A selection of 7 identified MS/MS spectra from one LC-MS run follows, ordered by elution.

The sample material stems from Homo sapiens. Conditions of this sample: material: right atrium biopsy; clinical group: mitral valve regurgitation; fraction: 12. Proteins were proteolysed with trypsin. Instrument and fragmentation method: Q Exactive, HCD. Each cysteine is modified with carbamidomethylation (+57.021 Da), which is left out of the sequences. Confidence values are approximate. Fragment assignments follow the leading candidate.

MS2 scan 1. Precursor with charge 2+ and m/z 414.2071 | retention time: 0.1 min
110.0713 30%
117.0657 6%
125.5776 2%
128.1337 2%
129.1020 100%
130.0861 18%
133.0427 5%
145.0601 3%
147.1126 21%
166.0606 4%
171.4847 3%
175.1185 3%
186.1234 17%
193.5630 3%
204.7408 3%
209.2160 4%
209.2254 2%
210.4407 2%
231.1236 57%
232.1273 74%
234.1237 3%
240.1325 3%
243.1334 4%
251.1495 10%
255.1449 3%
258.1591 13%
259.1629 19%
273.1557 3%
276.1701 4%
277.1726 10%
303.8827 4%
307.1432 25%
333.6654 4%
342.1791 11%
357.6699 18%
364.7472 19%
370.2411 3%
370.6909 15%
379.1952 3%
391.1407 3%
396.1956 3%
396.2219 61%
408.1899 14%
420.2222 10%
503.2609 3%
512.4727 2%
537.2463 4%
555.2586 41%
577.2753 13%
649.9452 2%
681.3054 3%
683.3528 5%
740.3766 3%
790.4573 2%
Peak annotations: [(117.0657, "a2"), (129.1020, "y1-H2O"), (130.0861, "y1-NH3"), (133.0427, "immonium C(cam)"), (145.0601, "b2"), (147.1126, "y1"), (255.1449, "b3-H2O"), (273.1557, "b3"), (307.1432, "y2"), (333.6654, "y5-NH3^2"), (342.1791, "y5^2"), (370.6909, "y6^2"), (408.1899, "y3"), (420.2222, "b4"), (503.2609, "b5-H2O"), (537.2463, "y4-H2O"), (555.2586, "y4"), (681.3054, "b6"), (683.3528, "y5"), (740.3766, "y6")]
Call: SGKFTCK
Posterior probability: 99%
Other contenders: none
Calculated mass: 826.4007 Da
Error: -1.3 ppm
Explained intensity: 42%
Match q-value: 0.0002

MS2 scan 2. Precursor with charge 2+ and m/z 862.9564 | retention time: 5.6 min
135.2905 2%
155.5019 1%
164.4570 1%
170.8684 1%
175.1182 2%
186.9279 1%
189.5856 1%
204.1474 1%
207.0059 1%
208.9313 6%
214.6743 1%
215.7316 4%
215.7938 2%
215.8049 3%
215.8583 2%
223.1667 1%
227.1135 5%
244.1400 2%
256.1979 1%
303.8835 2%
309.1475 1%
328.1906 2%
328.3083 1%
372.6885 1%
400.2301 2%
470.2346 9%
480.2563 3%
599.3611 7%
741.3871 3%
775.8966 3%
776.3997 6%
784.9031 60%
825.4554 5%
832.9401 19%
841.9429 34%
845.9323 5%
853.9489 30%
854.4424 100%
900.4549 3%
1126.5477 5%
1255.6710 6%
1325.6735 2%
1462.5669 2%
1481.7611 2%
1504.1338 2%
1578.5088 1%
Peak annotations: [(175.1182, "y1"), (227.1135, "b2-NH3"), (244.1400, "b2"), (400.2301, "y3"), (470.2346, "b4"), (599.3611, "y5"), (741.3871, "y12^2"), (775.8966, "b13^2"), (825.4554, "y7"), (853.9489, "precursor-H2O^2"), (854.4424, "precursor-NH3^2"), (900.4549, "b7"), (1126.5477, "b9"), (1255.6710, "y10"), (1325.6735, "b11"), (1481.7611, "y12")]
Call: SRPEHHRPEAKPQR
Posterior probability: 90%
Other contenders: none
Calculated mass: 1723.8979 Da
Error: +0.2 ppm
Explained intensity: 52%
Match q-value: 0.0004

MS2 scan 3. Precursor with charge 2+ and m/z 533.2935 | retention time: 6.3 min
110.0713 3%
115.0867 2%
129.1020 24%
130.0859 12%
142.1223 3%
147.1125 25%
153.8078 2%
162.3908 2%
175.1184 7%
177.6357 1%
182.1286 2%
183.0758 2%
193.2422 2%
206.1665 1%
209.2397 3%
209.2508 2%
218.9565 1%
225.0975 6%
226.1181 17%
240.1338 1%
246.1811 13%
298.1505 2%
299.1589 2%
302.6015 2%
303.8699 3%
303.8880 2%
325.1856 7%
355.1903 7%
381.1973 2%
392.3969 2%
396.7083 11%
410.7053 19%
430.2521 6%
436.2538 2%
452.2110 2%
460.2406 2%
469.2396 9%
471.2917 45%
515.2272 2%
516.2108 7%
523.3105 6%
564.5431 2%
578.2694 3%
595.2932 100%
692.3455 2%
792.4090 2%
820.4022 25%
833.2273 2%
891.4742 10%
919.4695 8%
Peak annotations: [(110.0713, "immonium H"), (129.1020, "y1-H2O"), (130.0859, "y1-NH3"), (147.1125, "y1"), (225.0975, "b2"), (226.1181, "int. PQ"), (246.1811, "y2"), (298.1505, "b5^2"), (325.1856, "int. PQV"), (381.1973, "b3"), (410.7053, "b7^2"), (460.2406, "b8^2"), (471.2917, "y4"), (578.2694, "b5-NH3"), (595.2932, "b5"), (692.3455, "b6"), (792.4090, "a7"), (820.4022, "b7"), (891.4742, "a8"), (919.4695, "b8")]
Call: SHRVDPQVK
Posterior probability: 99%
Other contenders: none
Calculated mass: 1064.5727 Da
Error: -0.2 ppm
Explained intensity: 77%
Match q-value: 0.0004

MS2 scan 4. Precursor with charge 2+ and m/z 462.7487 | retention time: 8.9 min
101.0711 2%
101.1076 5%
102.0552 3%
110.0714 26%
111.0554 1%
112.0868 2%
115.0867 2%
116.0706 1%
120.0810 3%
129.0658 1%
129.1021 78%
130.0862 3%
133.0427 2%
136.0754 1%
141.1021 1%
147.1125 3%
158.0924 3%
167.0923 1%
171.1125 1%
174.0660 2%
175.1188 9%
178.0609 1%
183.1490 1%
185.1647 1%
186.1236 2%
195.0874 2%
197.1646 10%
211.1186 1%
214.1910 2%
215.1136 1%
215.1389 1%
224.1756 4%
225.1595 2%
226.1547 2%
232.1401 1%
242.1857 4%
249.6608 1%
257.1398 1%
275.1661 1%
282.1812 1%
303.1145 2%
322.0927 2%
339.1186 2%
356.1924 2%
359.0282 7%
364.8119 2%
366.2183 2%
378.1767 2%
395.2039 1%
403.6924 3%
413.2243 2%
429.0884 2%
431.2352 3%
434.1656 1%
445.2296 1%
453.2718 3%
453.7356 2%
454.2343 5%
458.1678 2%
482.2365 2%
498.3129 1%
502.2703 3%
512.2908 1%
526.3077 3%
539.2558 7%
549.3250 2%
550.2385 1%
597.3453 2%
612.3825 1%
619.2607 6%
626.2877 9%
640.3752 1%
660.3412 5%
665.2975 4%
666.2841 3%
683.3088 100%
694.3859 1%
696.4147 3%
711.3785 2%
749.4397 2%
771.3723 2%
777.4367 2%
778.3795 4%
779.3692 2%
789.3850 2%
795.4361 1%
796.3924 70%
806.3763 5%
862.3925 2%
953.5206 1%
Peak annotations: [(101.1076, "a1"), (112.0868, "immonium R-NH3"), (136.0754, "immonium Y"), (158.0924, "y1-NH3"), (171.1125, "int. LG"), (175.1188, "y1"), (214.1910, "a2"), (215.1136, "y2-NH3"), (224.1756, "b2-H2O"), (225.1595, "b2-NH3"), (232.1401, "y2"), (242.1857, "b2"), (257.1398, "b6-NH3^2"), (282.1812, "b3-NH3"), (378.1767, "y3-NH3"), (395.2039, "y3"), (454.2343, "precursor-NH3^2"), (482.2365, "y4"), (539.2558, "y5"), (626.2877, "y6"), (665.2975, "y7-H2O"), (666.2841, "y7-NH3"), (683.3088, "y7"), (778.3795, "y8-H2O"), (779.3692, "y8-NH3"), (796.3924, "y8")]
Call: KLGSGSYGR
Posterior probability: 99%
Other contenders: none
Calculated mass: 923.4825 Da
Error: +0.4 ppm
Explained intensity: 51%
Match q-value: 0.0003

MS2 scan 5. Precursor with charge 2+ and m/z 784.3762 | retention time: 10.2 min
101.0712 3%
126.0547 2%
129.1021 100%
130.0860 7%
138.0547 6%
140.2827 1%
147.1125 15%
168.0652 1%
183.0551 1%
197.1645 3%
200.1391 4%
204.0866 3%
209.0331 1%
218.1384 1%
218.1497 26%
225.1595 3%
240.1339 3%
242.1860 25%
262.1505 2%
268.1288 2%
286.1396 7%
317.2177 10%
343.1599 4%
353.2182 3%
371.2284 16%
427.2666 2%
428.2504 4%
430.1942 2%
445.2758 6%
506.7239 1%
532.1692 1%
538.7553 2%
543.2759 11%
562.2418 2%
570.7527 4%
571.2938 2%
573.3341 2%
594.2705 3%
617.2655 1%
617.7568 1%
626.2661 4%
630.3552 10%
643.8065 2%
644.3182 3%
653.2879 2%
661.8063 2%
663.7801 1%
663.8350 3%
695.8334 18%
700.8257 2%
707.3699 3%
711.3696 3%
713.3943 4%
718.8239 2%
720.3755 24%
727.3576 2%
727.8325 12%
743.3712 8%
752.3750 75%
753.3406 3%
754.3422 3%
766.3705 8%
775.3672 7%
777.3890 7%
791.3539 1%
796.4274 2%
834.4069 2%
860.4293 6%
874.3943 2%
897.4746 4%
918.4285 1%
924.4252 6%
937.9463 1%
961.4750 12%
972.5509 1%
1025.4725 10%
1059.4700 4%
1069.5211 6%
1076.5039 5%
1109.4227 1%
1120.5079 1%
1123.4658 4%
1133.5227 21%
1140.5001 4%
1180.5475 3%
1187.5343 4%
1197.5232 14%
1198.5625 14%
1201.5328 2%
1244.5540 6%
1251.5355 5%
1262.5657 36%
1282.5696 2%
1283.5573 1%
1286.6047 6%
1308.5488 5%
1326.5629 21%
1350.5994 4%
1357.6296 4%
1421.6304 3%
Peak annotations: [(101.0712, "immonium Q"), (129.1021, "y1-H2O"), (130.0860, "y1-NH3"), (147.1125, "y1"), (200.1391, "y2-H2O"), (218.1497, "y2"), (225.1595, "b2-NH3"), (242.1860, "b2"), (317.2177, "y3"), (353.2182, "b3-H2O"), (371.2284, "b3"), (427.2666, "y4-H2O"), (428.2504, "b4"), (430.1942, "int. KEGD"), (445.2758, "y4"), (538.7553, "y10-CH4SO^2"), (543.2759, "b5"), (562.2418, "b10^2"), (570.7527, "y10^2"), (573.3341, "y5"), (617.2655, "b11-H2O^2"), (617.7568, "b11-NH3^2"), (626.2661, "b11^2"), (630.3552, "y6"), (644.3182, "b6"), (663.7801, "y12^2"), (695.8334, "y13-CH4SO^2"), (713.3943, "y7-CH4SO"), (718.8239, "y13-H2O^2"), (727.3576, "b7-CH4SO"), (727.8325, "y13^2"), (752.3750, "precursor-CH4SO^2"), (775.3672, "precursor-H2O^2"), (777.3890, "y7"), (791.3539, "b7"), (860.4293, "y8-CH4SO"), (874.3943, "b8-CH4SO"), (924.4252, "y8"), (961.4750, "y9-CH4SO"), (1025.4725, "y9"), (1059.4700, "b10-CH4SO"), (1076.5039, "y10-CH4SO"), (1123.4658, "b10"), (1133.5227, "y11-CH4SO"), (1140.5001, "y10"), (1187.5343, "b11-CH4SO"), (1197.5232, "y11"), (1251.5355, "b11"), (1262.5657, "y12-CH4SO"), (1286.6047, "b12-CH4SO"), (1308.5488, "y12-H2O"), (1326.5629, "y12"), (1350.5994, "b12"), (1357.6296, "b13-CH4SO"), (1421.6304, "b13")]
Call: LKEGDTM[+15.9949]M[+15.9949]GQQVAK
Posterior probability: 99%
Other contenders: none
Calculated mass: 1566.7382 Da
Error: -0.2 ppm
Explained intensity: 78%
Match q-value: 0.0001

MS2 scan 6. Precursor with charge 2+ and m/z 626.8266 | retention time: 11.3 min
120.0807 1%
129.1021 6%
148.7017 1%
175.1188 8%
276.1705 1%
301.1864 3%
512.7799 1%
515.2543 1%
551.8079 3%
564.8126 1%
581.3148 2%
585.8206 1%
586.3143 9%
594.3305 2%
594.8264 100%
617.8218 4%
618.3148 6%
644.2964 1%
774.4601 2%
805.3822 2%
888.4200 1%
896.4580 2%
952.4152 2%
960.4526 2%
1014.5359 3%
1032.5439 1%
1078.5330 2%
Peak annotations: [(120.0807, "immonium F"), (175.1188, "y1"), (276.1705, "b2"), (515.2543, "y4-CH4SO"), (594.8264, "precursor-CH4SO^2"), (617.8218, "precursor-H2O^2"), (618.3148, "precursor-NH3^2"), (644.2964, "y5-CH4SO"), (960.4526, "y7-NH3"), (1014.5359, "b8-CH4SO"), (1078.5330, "b8")]
Call: FKLREQM[+15.9949]ER
Posterior probability: 90%
Other contenders: none
Calculated mass: 1251.6394 Da
Error: -0.6 ppm
Explained intensity: 76%
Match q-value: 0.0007

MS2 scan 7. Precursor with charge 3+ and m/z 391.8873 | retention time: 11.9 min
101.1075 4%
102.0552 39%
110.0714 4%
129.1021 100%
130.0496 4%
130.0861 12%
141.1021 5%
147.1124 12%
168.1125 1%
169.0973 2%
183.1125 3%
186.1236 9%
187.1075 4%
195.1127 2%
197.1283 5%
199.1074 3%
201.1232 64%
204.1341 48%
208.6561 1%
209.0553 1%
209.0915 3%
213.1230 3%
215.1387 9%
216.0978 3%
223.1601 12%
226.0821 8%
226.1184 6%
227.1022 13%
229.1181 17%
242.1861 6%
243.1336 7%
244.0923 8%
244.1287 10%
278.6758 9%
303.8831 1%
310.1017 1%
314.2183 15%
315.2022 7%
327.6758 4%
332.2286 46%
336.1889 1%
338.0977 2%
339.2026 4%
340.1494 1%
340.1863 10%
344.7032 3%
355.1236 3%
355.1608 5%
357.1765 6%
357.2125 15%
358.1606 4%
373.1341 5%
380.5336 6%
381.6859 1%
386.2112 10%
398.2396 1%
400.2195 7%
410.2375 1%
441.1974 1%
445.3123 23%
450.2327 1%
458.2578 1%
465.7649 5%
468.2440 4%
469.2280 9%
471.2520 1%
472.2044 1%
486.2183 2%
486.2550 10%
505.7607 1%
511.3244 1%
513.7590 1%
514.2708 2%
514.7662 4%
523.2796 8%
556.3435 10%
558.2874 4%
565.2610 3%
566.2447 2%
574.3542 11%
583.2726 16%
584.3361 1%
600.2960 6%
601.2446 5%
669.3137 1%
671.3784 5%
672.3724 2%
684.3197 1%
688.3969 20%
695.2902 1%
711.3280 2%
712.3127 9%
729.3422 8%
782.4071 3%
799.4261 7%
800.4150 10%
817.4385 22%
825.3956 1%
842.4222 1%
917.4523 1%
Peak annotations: [(101.1075, "a1"), (102.0552, "immonium E"), (129.1021, "y1-H2O"), (130.0861, "y1-NH3"), (147.1124, "y1"), (186.1236, "y2-H2O"), (187.1075, "y2-NH3"), (201.1232, "int. DL-CO"), (204.1341, "y2"), (215.1387, "int. LE-CO"), (216.0978, "int. EN-CO"), (223.1601, "y4^2"), (226.0821, "int. EN-H2O"), (226.1184, "b2-H2O"), (227.1022, "b2-NH3"), (229.1181, "int. DL"), (242.1861, "int. IK"), (243.1336, "int. LE"), (244.0923, "int. EN"), (244.1287, "b2"), (278.6758, "y5-H2O^2"), (314.2183, "y3-H2O"), (315.2022, "y3-NH3"), (332.2286, "y3"), (336.1889, "y6-NH3^2"), (339.2026, "b3-H2O"), (340.1494, "int. DLE-H2O"), (340.1863, "b3-NH3"), (344.7032, "y6^2"), (355.1236, "int. ENE-H2O"), (357.1765, "int. LEN"), (357.2125, "b3"), (358.1606, "int. DLE"), (373.1341, "int. ENE"), (386.2112, "precursor-NH3^3"), (400.2195, "y7-H2O^2"), (445.3123, "y4"), (458.2578, "a4"), (465.7649, "y8^2"), (468.2440, "b4-H2O"), (469.2280, "b4-NH3"), (472.2044, "int. DLEN"), (486.2183, "int. LENE"), (486.2550, "b4"), (505.7607, "b9-NH3^2"), (514.2708, "b9^2"), (514.7662, "y9-NH3^2"), (523.2796, "y9^2"), (556.3435, "y5-H2O"), (574.3542, "y5"), (583.2726, "b5-NH3"), (600.2960, "b5"), (688.3969, "y6"), (711.3280, "b6-H2O"), (712.3127, "b6-NH3"), (729.3422, "b6"), (799.4261, "y7-H2O"), (800.4150, "y7-NH3"), (817.4385, "y7"), (825.3956, "b7-NH3"), (842.4222, "b7")]
Call: KDLENEIKGK
Posterior probability: 99%
Other contenders: none
Calculated mass: 1172.6401 Da
Error: -0.0 ppm
Explained intensity: 89%
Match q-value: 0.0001